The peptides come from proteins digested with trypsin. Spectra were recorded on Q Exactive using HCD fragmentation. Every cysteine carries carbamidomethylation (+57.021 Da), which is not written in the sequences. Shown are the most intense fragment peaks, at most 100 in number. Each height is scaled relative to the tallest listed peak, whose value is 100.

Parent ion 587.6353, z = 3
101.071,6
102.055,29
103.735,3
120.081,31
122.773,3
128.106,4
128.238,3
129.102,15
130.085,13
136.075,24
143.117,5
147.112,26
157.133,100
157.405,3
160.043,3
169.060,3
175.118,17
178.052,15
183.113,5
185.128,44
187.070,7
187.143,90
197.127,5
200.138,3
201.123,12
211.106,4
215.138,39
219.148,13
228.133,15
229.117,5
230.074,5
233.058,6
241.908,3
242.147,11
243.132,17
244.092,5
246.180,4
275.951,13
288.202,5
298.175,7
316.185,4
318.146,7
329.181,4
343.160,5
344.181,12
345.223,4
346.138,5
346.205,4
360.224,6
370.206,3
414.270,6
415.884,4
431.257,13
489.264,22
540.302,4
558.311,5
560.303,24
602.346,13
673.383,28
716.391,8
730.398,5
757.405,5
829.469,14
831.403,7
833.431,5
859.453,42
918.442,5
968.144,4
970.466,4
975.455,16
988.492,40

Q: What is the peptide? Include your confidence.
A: TITLEVEGSDNIENVK 99%

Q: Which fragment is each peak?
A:
187.14  a2
215.14  b2
102.06  immonium E
147.11  y1
489.26  y4
129.10  y1-H2O
130.09  y1-NH3
602.35  y5
344.18  int. TLE
716.39  y6
298.18  b3-H2O
360.22  y3
343.16  int. DNI
918.44  y8
558.31  b5
197.13  b2-H2O
540.30  b5-H2O
246.18  y2
316.19  b3